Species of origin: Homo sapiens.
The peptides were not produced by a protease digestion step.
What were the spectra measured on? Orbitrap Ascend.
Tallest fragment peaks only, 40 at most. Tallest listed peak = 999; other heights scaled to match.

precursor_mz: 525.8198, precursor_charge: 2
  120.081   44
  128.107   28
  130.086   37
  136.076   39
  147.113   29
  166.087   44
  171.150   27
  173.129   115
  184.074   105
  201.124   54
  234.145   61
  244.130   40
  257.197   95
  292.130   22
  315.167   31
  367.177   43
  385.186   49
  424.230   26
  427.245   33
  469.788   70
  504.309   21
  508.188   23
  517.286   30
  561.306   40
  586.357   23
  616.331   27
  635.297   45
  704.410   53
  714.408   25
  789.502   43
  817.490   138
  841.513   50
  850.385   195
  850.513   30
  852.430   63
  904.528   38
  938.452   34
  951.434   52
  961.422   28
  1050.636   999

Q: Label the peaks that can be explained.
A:
130.086	y1-NH3
136.076	Y immonium
147.113	y1
173.129	a2
201.124	b2
234.145	y2
704.410	b6
789.502	a7
817.490	b7
850.513	y7
904.528	b8
1050.636	precursor

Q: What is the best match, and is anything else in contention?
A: TVARLYISK [99%]

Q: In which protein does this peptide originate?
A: Kinesin-1 heavy chain (KIF5B, P33176), residues 588 to 596; number of other genes with the same peptide: 1.

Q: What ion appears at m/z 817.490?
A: Ion b7 is the peak at m/z 817.490: the first 7 residues (TVARLYI), charge 1+.

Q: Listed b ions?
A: b2, b6, b7 and b8.

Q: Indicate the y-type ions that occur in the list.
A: y1, y2 and y7.